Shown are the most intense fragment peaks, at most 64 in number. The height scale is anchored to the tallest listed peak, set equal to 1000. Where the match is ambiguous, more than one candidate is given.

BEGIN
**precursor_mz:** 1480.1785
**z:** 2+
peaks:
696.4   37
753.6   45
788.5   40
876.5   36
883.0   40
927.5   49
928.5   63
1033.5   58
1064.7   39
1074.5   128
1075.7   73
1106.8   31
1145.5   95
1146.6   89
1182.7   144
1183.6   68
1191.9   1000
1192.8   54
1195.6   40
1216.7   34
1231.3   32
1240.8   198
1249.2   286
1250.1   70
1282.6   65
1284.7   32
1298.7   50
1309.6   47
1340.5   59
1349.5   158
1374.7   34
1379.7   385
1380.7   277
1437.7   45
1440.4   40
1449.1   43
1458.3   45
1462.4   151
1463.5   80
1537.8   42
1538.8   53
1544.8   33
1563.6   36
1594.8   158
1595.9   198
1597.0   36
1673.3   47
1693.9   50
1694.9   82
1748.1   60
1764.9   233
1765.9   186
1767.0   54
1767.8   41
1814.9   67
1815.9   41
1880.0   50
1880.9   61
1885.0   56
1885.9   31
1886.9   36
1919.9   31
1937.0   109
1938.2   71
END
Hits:
* MMTVNGLFGAGDAVGGTPHAFSSGSFTEGR as its M+1 isotope - high, 85%
Modified residues: none | Formula: C127H192N36O42S2 | Calculated monoisotopic mass: 2957.3436 Da | Bond coverage: 13 of 29 | Measured neutral mass: 2958.342 Da (M+1 peak)
Peak labels: y6 (696.4), b8-H2O (876.5), y18++ (883.0), y9 (927.5), y10 (1074.5), y10 13C (1075.7), y11 (1145.5), y25-H2O++ (1182.7), y25++ (1191.9), y12 (1282.6), y13 (1379.7), y13 13C (1380.7), y15 (1537.8), y16 (1594.8), y17 (1693.9), y18 (1764.9), y18 13C (1765.9), y19 (1880.0), y19 13C (1880.9), b20 (1885.0), b20 13C (1885.9), y20-NH3 (1919.9), y20 (1937.0)

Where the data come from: The proteins underwent trypsin digestion. Expect fragment mass errors of up to 0.5 m/z.